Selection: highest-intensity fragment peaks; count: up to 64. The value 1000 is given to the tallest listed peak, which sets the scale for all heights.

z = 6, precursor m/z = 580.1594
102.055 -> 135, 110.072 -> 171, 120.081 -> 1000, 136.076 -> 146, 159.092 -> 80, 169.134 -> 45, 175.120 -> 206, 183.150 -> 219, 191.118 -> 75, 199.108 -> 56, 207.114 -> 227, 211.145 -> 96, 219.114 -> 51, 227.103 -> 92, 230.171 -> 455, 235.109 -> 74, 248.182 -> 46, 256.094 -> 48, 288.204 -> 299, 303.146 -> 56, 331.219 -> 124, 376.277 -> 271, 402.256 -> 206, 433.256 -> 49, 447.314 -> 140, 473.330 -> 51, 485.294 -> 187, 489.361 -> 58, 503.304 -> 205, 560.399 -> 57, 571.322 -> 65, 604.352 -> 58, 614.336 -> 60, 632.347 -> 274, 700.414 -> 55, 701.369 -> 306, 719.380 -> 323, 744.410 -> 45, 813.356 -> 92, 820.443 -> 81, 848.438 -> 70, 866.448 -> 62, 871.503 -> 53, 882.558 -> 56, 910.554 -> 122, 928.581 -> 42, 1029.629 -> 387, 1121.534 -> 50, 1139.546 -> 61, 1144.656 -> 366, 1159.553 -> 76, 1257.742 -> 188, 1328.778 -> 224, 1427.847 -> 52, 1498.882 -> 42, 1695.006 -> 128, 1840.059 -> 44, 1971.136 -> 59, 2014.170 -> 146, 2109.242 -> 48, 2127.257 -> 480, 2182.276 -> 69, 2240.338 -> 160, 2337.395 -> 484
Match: (tmt)-TATESFASDPILYRPVAVALDTK(tmt)GPEIR, 0.99
Modifications: a TMT 6/10/11-plex tag on the N-terminus and a TMT 6/10/11-plex tag on K23; Molecular formula: C151[13C]8H257N37[15N]2O47; Monoisotopic mass: 3474.9128 Da; Share of listed intensity explained: 82%; Bond coverage: 21 of 27; Protein match: Pyruvate kinase PKM (PKM, P14618); Protein positions: 93-120; Organism: Homo sapiens
Marked peaks: {"F immonium": 120.081, "y19": 2337.395, "y17": 2127.257, "intact tag": 230.171, "y7": 1029.629, "y8": 1144.656, "b5": 719.380, "b5-H2O": 701.369, "y2": 288.204, "b4": 632.347, "int(SF-CO)": 207.114, "y10": 1328.778, "int(PI-CO)": 183.150, "y1": 175.120, "b2": 402.256, "b3": 503.304, "y9": 1257.742, "b3-H2O": 485.294, "y18": 2240.338, "Y immonium": 136.076, "y16": 2014.170, "E immonium": 102.055, "y14": 1695.006, "b1": 331.219, "int(PI)": 211.145, "int(PE)": 227.103, "int(FA-CO)": 191.118, "int(SF)": 235.109, "b6-H2O": 848.438, "y5": 571.322, "b6": 866.448, "b9": 1139.546, "b4-H2O": 614.336, "a4": 604.352, "int(PE-CO)": 199.108, "y11": 1427.847, "int(FA)": 219.114, "b9-H2O": 1121.534, "int(LYR)": 433.256, "y17-H2O": 2109.242, "y12": 1498.882, "y6": 928.581}

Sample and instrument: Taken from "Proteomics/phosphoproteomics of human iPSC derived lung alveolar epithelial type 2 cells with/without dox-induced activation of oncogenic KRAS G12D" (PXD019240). Sample: Homo sapiens. The sample: strain: iPSC line with NKX2-1 GFP and SFTPC tdTomato reporters; material: iPSC-derived alveolar epithelial type 2 cells; genotype: doxycycline-inducible KRAS G12D in AAVS1; extract: whole proteome; tmt mix: doxycycline vs vehicle. Digestion was done with trypsin. The experiment used Q Exactive HF-X as its mass spectrometer. Fragment peaks have been charge-reduced to 1+ wherever their charge could be determined.